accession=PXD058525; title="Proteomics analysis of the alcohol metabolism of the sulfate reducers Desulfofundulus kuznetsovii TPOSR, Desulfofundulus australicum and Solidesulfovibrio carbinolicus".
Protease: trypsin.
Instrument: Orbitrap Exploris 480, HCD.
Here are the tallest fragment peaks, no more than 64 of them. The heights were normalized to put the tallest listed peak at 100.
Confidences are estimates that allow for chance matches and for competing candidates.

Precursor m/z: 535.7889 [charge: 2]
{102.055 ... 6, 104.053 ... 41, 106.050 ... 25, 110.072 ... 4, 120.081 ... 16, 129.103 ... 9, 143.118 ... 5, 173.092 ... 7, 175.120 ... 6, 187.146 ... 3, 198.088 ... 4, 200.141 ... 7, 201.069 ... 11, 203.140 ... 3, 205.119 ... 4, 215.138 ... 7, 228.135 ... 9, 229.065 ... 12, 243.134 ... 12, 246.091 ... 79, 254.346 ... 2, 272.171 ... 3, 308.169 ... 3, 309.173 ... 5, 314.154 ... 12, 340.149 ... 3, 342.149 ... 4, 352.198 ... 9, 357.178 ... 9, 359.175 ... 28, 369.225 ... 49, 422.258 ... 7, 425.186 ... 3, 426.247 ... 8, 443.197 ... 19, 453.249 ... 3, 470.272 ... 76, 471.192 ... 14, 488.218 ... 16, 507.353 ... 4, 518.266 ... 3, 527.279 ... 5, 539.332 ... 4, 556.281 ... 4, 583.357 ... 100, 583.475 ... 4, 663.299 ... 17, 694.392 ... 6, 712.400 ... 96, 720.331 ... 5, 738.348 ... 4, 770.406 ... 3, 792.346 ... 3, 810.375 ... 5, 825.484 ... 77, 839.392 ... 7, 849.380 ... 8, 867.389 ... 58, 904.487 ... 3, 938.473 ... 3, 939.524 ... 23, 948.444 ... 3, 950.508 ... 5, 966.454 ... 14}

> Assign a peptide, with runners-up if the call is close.
MNLEITPPR (99%)

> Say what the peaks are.
y5+: 583.357
y6+: 712.400
b2+: 246.091
y7+: 825.484
y4+: 470.272
y3+: 369.225
imm. M: 104.053
b3+: 359.175
y8+: 939.524
b4+: 488.218
b4-NH3+: 471.192
internal-LE: 243.134
b2-NH3+: 229.065
internal-NL: 228.135
y3-NH3+: 352.198
internal-NLE: 357.178
internal-IT: 215.138
internal-NL-CO: 200.141
y1+: 175.120
y6-H2O+: 694.392
imm. E: 102.055
p-NH3++: 527.279
b3-NH3+: 342.149
y2+: 272.171
y4-NH3+: 453.249
internal-IT-CO: 187.146

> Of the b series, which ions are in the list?
b2, b3 and b4.

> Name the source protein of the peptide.
3-phosphoshikimate 1-carboxyvinyltransferase (aroA, A0A1M4VY68, Desulfofundulus australicus), residues 1 to 9 (not unique: other genes encoding it, 1).